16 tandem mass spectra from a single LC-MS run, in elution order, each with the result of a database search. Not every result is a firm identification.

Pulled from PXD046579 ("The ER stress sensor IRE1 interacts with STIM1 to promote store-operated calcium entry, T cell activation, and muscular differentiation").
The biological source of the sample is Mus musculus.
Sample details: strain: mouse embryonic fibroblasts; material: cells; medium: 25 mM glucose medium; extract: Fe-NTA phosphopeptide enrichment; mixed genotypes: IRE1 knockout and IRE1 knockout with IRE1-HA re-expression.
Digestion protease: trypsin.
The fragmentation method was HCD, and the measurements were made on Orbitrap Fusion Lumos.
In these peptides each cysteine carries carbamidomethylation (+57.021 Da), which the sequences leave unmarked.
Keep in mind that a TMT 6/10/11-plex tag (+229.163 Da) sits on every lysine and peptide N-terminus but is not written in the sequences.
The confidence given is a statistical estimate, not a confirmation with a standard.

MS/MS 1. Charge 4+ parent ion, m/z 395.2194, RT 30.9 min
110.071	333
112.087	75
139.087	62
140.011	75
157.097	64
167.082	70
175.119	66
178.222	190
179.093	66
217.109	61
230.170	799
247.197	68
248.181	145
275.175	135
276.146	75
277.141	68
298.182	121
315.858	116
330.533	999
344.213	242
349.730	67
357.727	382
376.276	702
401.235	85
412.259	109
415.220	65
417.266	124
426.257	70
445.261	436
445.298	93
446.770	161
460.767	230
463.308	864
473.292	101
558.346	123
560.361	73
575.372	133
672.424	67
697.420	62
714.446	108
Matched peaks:
463.308: y2
230.170: cleaved tag
376.276: y1
445.261: b2
357.727: b4 2+
110.071: H immonium
344.213: b1
460.767: b6-H3PO4 2+
417.266: a2
558.346: b3
714.446: b4
445.298: y2-H2O
112.087: R-NH3 immonium
560.361: y3
426.257: b5 2+
697.420: b4-NH3
Likeliest peptide: NTIRHS[Phospho]PSK
Confidence: 0.99
Modifications: phosphorylation on S6; Molecular formula: C59[13C]8H115N18[15N]2O21P; Precursor mass error: -0.5 ppm; Share of listed intensity explained: 60%

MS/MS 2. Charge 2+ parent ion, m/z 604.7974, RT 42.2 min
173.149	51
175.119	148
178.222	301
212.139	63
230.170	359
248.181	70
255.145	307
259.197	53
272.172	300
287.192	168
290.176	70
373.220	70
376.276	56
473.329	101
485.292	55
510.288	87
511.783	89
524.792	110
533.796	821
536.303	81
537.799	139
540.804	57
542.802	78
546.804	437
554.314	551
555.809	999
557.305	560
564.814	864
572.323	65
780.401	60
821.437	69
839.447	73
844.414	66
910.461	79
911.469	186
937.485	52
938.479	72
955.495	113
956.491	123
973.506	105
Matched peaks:
555.809: precursor-H3PO4 2+
557.305: y5
554.314: b4-H3PO4
230.170: cleaved tag
255.145: y2-NH3
272.172: y2
287.192: b1
175.119: y1
839.447: b7-H3PO4
373.220: y3
485.292: b3
259.197: a1
Likeliest peptide: GPTS[Phospho]PSTPR
Confidence: 0.95
Modifications: phosphorylation on S4; Molecular formula: C45[13C]4H83N13[15N]O19P; Precursor mass error: +0.1 ppm; Share of listed intensity explained: 45%

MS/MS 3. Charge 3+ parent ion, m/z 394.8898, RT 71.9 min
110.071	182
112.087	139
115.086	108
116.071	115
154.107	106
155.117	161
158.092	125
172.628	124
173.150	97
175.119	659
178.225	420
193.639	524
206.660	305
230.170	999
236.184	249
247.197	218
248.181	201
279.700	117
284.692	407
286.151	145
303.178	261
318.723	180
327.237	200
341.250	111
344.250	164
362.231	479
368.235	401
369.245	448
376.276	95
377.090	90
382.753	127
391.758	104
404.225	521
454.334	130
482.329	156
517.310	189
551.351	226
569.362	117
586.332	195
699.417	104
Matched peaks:
230.170: cleaved tag
175.119: y1
193.639: b1 2+
404.225: y3
362.231: precursor-H3PO4 3+
284.692: b3-H3PO4 2+
303.178: y2
586.332: y5-H3PO4
517.310: y4
482.329: b2-NH3
286.151: y2-NH3
112.087: R-NH3 immonium
158.092: y1-NH3
699.417: y6-H3PO4
391.758: b5-H3PO4 2+
Likeliest peptide: RLS[Phospho]LTQR
Confidence: 0.99
Modifications: phosphorylation on S3; Molecular formula: C44[13C]4H89N15[15N]O16P; Precursor mass error: -0.8 ppm; Share of listed intensity explained: 52%

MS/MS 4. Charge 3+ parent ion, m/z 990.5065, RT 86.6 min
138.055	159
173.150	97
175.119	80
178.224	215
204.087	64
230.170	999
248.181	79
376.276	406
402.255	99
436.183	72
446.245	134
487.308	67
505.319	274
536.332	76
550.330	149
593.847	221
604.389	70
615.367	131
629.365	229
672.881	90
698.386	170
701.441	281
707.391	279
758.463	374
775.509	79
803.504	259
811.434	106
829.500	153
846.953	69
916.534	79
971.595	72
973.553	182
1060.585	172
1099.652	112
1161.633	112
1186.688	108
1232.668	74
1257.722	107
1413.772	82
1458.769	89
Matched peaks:
230.170: cleaved tag
376.276: y1
758.463: y5
701.441: y4
707.391: b10-H3PO4 2+
505.319: y2
803.504: b3
629.365: b8 2+
593.847: b7 2+
973.553: y8
1060.585: y9
829.500: y6
550.330: b6 2+
446.245: b2
1161.633: y10
1099.652: b6
1186.688: b7
1257.722: b8
402.255: b3 2+
672.881: b9 2+
1458.769: y13
1413.772: b10-H3PO4
916.534: y7
775.509: a3
1232.668: y11
971.595: b5
604.389: y3
487.308: y2-H2O
Likeliest peptide: SEKPAQSASS[Phospho]PEATSGSAGPVEK
Confidence: 0.98
Modifications: phosphorylation on S10; Molecular formula: C114[13C]12H209N29[15N]3O47P; Precursor mass error: -0.8 ppm; Share of listed intensity explained: 80%

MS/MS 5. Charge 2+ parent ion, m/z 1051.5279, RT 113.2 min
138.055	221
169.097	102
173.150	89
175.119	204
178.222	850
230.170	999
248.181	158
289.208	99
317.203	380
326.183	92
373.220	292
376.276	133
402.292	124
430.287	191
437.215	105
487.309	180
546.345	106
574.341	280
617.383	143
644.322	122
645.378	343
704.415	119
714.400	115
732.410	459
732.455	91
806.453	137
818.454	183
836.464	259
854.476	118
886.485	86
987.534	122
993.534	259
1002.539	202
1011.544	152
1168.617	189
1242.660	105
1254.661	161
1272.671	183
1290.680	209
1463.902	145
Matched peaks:
230.170: cleaved tag
732.410: b6
317.203: b1
645.378: b5
373.220: y3
574.341: b4
836.464: y8-H3PO4
175.119: y1
1002.539: precursor-H3PO4 2+
430.287: b2
1168.617: b11
1272.671: y13-H3PO4
487.309: b3
617.383: a5
402.292: a2
704.415: a6
714.400: b6-H2O
546.345: a4
437.215: internal PGPGQ
289.208: a1
886.485: b8
Likeliest peptide: SIGSASPGPGQPPLSS[Phospho]PTR
Confidence: 0.85
Other candidates: SIGSASPGPGQPPLS[Phospho]SPTR - 0.15
Modifications: phosphorylation on S16; Molecular formula: C84[13C]4H146N24[15N]O32P; Precursor mass error: +0.2 ppm; Share of listed intensity explained: 59%

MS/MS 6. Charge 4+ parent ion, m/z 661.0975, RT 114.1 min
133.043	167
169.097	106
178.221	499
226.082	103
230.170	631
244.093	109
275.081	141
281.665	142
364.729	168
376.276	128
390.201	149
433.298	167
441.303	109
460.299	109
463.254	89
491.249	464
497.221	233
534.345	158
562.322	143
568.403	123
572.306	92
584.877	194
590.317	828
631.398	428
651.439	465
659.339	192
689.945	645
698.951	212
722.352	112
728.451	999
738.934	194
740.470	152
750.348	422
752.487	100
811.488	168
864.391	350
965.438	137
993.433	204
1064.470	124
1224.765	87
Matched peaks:
728.451: y5
590.317: b3
689.945: y9-H3PO4 2+
230.170: cleaved tag
491.249: b2
631.398: y4
750.348: b4
864.391: b5
993.433: b6
584.877: y7-H3PO4 2+
738.934: y9 2+
364.729: y5 2+
811.488: y6-H3PO4
433.298: y2
133.043: C(cam) immonium
534.345: y3
740.470: y10-H3PO4 2+
390.201: b1
562.322: a3
275.081: internal CN
965.438: a6
376.276: y1
1064.470: b7
568.403: internal PIK
722.352: a4
244.093: internal NE
226.082: internal NE-H2O
572.306: b3-H2O
463.254: a2
Likeliest peptide: CTVCNEATPIKT[Phospho]PPTGK
Confidence: 0.99
Modifications: phosphorylation on T12; Molecular formula: C102[13C]12H193N25[15N]3O36PS2; Precursor mass error: -0.6 ppm; Share of listed intensity explained: 78%

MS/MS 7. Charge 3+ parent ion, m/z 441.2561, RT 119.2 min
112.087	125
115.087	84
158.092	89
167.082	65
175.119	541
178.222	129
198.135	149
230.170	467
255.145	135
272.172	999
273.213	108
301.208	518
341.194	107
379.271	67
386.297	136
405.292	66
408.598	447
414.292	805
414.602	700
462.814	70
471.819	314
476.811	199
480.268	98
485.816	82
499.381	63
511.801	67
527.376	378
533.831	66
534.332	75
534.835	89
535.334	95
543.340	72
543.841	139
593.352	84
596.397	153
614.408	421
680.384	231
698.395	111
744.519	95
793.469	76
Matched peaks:
272.172: y2
414.292: b2
175.119: y1
301.208: b1
230.170: cleaved tag
408.598: precursor-H3PO4 3+
614.408: b4
527.376: b3
476.811: b7-H3PO4 2+
596.397: b4-H2O
386.297: a2
255.145: y2-NH3
112.087: R-NH3 immonium
273.213: a1
341.194: y3-H3PO4
158.092: y1-NH3
499.381: a3
Likeliest peptide: ALLSLRS[Phospho]PR
Confidence: 0.99
Modifications: phosphorylation on S7; Molecular formula: C52[13C]4H102N16[15N]O17P; Precursor mass error: -1.3 ppm; Share of listed intensity explained: 65%

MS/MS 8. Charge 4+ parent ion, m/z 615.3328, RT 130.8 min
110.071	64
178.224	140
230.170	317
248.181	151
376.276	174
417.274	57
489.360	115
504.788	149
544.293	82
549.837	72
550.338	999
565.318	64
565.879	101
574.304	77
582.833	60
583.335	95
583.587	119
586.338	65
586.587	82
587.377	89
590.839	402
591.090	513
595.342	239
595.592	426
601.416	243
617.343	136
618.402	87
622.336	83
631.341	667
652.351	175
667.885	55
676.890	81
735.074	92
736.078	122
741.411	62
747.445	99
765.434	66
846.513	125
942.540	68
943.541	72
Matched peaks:
550.338: y7 2+
631.341: b10-H3PO4 2+
591.090: precursor-H3PO4 4+ iso1
590.839: precursor-H3PO4 4+
230.170: cleaved tag
652.351: b4
376.276: y1
504.788: b7 2+
846.513: y5
489.360: y2
747.445: y4
618.402: y3
676.890: y10-H3PO4 2+
765.434: b5
565.318: b3
Likeliest peptide: TSFSLSRPSS[Phospho]PRVEELK
Confidence: 0.98
Modifications: phosphorylation on S10; Molecular formula: C99[13C]8H179N26[15N]2O35P; Precursor mass error: -0.5 ppm; Share of listed intensity explained: 59%

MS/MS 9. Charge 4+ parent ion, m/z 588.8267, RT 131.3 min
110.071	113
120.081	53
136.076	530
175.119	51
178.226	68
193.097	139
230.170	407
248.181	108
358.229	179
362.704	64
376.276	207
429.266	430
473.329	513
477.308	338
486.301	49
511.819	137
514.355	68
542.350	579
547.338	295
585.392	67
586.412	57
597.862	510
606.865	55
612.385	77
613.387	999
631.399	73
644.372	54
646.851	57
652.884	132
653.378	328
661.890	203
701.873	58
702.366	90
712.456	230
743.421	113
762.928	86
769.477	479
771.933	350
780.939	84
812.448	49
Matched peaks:
613.387: b4
542.350: b3
136.076: Y immonium
473.329: y2
597.862: y9-H3PO4 2+
769.477: b6
429.266: b2
230.170: cleaved tag
771.933: y12-H3PO4 2+
477.308: y6 2+
547.338: y8-H3PO4 2+
712.456: b5
376.276: y1
661.890: y10-H3PO4 2+
358.229: b1
511.819: y7-H3PO4 2+
743.421: y11-H3PO4 2+
702.366: y10-NH3 2+
514.355: a3
585.392: a4
701.873: y10-H2O 2+
586.412: y3
646.851: y9 2+
Likeliest peptide: QALAVGYQTAS[Phospho]PNRIPK
Confidence: 0.99
Modifications: phosphorylation on S11; Molecular formula: C96[13C]8H173N26[15N]2O31P; Precursor mass error: +0.4 ppm; Share of listed intensity explained: 81%

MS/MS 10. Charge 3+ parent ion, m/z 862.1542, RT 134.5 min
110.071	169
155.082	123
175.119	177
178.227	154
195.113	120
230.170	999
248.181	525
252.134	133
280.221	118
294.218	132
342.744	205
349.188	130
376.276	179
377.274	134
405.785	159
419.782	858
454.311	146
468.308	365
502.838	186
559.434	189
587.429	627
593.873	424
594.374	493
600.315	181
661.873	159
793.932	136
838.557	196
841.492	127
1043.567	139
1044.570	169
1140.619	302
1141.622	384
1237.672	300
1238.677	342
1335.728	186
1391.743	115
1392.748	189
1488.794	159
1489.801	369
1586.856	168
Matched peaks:
230.170: cleaved tag
419.782: b4 2+
587.429: b1
594.374: b8 2+ iso1
593.873: b8 2+
1141.622: y10-CH4SO iso1
468.308: b5 2+
1238.677: y11-CH4SO iso1
1140.619: y10-CH4SO
1237.672: y11-CH4SO
342.744: b2 2+
838.557: b4
1392.748: y13-CH4SO iso1
559.434: a1
175.119: y1
1044.570: y9-CH4SO iso1
1488.794: y14-CH4SO
1043.567: y9-CH4SO
252.134: internal PPG
294.218: b1 2+
349.188: internal PPGP
1391.743: y13-CH4SO
Likeliest peptide: KPPGPPPGPPPPQVLQM[Oxidation]YGR
Confidence: 0.90
Modifications: oxidation on M17; Molecular formula: C114[13C]8H192N28[15N]2O29S; Precursor mass error: +0.2 ppm; Share of listed intensity explained: 68%

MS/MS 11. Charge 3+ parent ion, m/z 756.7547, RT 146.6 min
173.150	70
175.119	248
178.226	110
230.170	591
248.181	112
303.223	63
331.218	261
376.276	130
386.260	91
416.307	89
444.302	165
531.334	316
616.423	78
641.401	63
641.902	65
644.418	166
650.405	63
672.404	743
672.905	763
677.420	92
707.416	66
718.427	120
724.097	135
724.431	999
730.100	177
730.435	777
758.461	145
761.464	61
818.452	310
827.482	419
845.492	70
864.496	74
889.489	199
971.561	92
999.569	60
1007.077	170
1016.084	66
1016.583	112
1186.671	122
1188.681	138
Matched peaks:
672.905: y10 2+ iso1
672.404: y10 2+
230.170: cleaved tag
827.482: b6-H3PO4
531.334: b3
818.452: y7
331.218: b1
175.119: y1
889.489: y8
644.418: b4
444.302: b2
758.461: b5
724.097: precursor-H3PO4 3+
416.307: a2
616.423: a4
641.902: b8-H3PO4 2+ iso1
641.401: b8-H3PO4 2+
303.223: a1
Likeliest peptide: TISINS[Phospho]PKAPAFQTVR
Confidence: 0.99
Modifications: phosphorylation on S6; Molecular formula: C93[13C]8H169N24[15N]2O30P; Precursor mass error: -1.0 ppm; Share of listed intensity explained: 56%

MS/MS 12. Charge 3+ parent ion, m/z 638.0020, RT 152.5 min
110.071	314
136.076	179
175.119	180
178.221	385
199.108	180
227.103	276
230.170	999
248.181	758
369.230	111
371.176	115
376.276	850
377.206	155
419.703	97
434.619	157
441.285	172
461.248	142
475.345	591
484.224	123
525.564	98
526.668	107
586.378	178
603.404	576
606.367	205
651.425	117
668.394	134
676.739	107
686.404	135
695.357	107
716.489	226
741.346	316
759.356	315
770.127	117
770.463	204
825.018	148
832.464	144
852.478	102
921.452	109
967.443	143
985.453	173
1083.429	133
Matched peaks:
230.170: cleaved tag
376.276: y1
475.345: y2
603.404: y3
759.356: b5-H3PO4
716.489: y4
586.378: y3-NH3
985.453: b7-H3PO4
377.206: b1
1083.429: b7
Likeliest peptide: M[Oxidation]PSS[Phospho]EPELIQVK
Confidence: 0.60
Other candidates: M[Oxidation]PS[Phospho]SEPELIQVK - 0.40

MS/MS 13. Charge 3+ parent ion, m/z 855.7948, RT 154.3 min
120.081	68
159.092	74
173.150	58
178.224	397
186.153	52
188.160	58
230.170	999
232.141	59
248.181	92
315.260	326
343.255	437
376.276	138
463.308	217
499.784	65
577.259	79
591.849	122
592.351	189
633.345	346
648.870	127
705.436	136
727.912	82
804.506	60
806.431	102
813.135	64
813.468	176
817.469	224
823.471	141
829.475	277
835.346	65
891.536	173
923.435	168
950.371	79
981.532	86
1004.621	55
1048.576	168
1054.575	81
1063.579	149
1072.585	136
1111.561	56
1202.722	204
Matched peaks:
230.170: cleaved tag
343.255: b1
633.345: b10-H3PO4 2+
315.260: a1
463.308: y2
1202.722: y9
592.351: y3
813.468: y13-H3PO4 2+
891.536: y6
376.276: y1
705.436: y4
981.532: b7-NH3
499.784: b7 2+
804.506: y5
1004.621: y7
Likeliest peptide: LPNNSSRPST[Phospho]PTISVLESK
Confidence: 0.75
Other candidates: LPNNSSRPS[Phospho]TPTISVLESK - 0.20

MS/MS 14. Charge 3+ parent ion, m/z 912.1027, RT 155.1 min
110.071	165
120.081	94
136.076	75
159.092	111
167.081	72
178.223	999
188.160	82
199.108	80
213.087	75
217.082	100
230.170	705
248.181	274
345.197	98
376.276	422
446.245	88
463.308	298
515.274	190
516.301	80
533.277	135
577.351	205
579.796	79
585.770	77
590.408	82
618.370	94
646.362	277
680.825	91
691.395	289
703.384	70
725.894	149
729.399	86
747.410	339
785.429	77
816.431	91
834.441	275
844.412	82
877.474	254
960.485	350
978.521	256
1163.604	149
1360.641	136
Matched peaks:
230.170: cleaved tag
376.276: y1
960.485: b8-H3PO4
747.410: b5
463.308: y2
691.395: y4
646.362: b4
834.441: b6
978.521: y6
877.474: y5
577.351: y3
1163.604: y8
1360.641: b12-H3PO4
533.277: b3
159.092: W immonium
345.197: b1
618.370: a4
816.431: b6-H2O
446.245: b2
729.399: b5-H2O
199.108: internal PT
Likeliest peptide: DTSLTSGS[Phospho]PTSDLGQTWNNSK
Confidence: 0.95
Modifications: phosphorylation on S8; Molecular formula: C106[13C]8H183N28[15N]2O45P; Precursor mass error: -1.4 ppm; Share of listed intensity explained: 62%

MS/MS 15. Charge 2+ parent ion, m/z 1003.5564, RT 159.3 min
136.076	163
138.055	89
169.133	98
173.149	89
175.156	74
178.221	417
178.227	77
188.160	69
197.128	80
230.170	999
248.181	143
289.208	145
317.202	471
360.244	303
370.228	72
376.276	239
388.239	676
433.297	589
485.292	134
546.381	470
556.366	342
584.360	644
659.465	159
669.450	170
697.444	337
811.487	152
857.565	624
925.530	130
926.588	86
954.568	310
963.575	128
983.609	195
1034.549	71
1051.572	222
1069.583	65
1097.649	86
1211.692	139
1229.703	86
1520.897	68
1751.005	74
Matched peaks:
230.170: cleaved tag
388.239: b2
584.360: b4
857.565: y6
433.297: y2
317.202: b1
546.381: y3
556.366: a4
697.444: b5
954.568: precursor-H3PO4 2+
360.244: a2
376.276: y1
1051.572: b9-H3PO4
983.609: y8-H3PO4
669.450: a5
659.465: y4
811.487: b6
289.208: a1
1211.692: y10-H3PO4
485.292: b3
925.530: b7
169.133: internal PV-CO
926.588: y7-H3PO4
1097.649: y9-H3PO4
197.128: internal PV
370.228: b2-H2O
1520.897: y13-H3PO4
Likeliest peptide: SAPVINNGS[Phospho]PTILGK
Confidence: 0.98
Modifications: phosphorylation on S9; Molecular formula: C80[13C]8H151N20[15N]2O28P; Precursor mass error: -1.6 ppm; Share of listed intensity explained: 84%

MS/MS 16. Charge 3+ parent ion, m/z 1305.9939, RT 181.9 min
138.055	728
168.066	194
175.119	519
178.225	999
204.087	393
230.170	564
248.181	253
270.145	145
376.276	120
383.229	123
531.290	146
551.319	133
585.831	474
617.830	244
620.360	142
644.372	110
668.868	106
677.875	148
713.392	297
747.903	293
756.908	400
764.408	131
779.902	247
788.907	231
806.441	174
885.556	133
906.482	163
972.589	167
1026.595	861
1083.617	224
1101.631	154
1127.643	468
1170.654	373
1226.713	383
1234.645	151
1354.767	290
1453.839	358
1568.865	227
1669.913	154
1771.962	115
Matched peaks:
1026.595: y9
230.170: cleaved tag
175.119: y1
1127.643: y10
1226.713: y11
1453.839: y13
1354.767: y12
617.830: b8-H3PO4 2+
788.907: b12-H3PO4 2+
1568.865: y14
972.589: b6-CH4SO
1669.913: y15
1101.631: b7-CH4SO
1234.645: b8-H3PO4
531.290: y4
270.145: internal PTA
885.556: b5-CH4SO
383.229: internal PTAL
644.372: y5
Likeliest peptide: M[Oxidation]KGSASES[Phospho]PSASVAEATTTDVQVTPTALLQLDR
Confidence: 0.55
Other candidates: M[Oxidation]KGSAS[Phospho]ESPSASVAEATTTDVQVTPTALLQLDR - 0.20; M[Oxidation]KGS[Phospho]ASESPSASVAEATTTDVQVTPTALLQLDR - 0.15